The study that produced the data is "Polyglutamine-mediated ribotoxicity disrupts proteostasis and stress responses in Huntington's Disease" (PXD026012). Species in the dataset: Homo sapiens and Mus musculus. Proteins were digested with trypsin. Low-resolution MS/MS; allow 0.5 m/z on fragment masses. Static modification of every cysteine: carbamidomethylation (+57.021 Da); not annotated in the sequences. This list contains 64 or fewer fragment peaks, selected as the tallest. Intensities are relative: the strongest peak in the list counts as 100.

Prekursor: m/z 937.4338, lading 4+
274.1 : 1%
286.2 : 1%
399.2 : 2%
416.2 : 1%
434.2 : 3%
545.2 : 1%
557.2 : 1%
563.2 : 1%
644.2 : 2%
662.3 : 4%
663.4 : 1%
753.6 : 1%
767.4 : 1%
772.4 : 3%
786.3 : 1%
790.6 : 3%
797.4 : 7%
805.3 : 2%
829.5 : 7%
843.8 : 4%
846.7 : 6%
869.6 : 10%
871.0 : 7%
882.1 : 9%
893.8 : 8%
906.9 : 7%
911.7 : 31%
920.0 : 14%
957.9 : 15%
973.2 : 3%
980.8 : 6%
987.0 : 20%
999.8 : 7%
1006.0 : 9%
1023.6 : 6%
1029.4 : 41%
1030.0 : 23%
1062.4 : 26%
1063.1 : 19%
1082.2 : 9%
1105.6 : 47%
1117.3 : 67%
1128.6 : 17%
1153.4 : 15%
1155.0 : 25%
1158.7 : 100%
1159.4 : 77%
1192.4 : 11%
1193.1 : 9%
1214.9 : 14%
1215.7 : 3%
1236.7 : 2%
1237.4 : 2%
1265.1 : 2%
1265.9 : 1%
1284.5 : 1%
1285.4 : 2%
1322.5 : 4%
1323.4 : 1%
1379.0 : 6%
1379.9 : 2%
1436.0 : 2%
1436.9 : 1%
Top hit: CEDLPDLHEYASINRAVPQM(+15.99)PTGMEKEEESVR - 0.55; CEDLPDLHEYASINRAVPQMPTGM(+15.99)EKEEESVR - 0.30
Same sequence; the site is what is uncertain.
Species: Mus musculus
Peak identities, assuming the first: {"662.3": "b17^3+", "772.4": "b13^2+", "829.5": "b14^2+", "957.9": "b25^3+", "1153.4": "y30^3+", "1159.4": "y20^2+"}